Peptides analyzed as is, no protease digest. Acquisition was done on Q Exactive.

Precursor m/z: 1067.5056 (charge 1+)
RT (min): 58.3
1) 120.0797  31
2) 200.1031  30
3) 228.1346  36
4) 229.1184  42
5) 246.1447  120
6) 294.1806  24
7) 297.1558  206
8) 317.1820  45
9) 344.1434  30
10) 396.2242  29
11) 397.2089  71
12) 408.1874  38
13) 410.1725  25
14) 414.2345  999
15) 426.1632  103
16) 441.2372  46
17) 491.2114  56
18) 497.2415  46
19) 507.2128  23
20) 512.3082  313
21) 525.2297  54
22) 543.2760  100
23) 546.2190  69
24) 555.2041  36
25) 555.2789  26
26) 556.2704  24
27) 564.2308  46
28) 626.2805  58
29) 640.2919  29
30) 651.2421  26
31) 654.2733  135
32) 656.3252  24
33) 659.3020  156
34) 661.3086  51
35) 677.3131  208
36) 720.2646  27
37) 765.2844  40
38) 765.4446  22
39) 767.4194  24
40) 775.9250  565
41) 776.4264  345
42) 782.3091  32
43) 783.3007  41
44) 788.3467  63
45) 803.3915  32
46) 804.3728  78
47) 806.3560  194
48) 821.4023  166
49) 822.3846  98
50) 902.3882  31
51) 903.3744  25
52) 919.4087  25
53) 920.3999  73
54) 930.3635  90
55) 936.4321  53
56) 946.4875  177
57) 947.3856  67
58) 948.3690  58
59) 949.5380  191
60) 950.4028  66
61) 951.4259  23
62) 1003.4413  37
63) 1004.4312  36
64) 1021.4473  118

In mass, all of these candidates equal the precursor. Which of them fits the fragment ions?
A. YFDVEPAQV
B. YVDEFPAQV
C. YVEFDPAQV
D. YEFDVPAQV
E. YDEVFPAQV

Option A. b and y ions matched to peaks: 7 for A, 5 for B, 4 for C, 5 for D and 5 for E.

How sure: 99%
Annotated peaks: 120.0797 [imm(F)], 228.1346 [y2-H2O+], 246.1447 [y2+], 297.1558 [internal-PAQ], 317.1820 [y3+], 344.1434 [internal-DVE], 396.2242 [y4-H2O+], 397.2089 [y4-NH3+], 414.2345 [y4+], 426.1632 [b3+], 491.2114 [internal-FDVE], 497.2415 [a4+], 525.2297 [b4+], 543.2760 [y5+], 626.2805 [a5+], 654.2733 [b5+]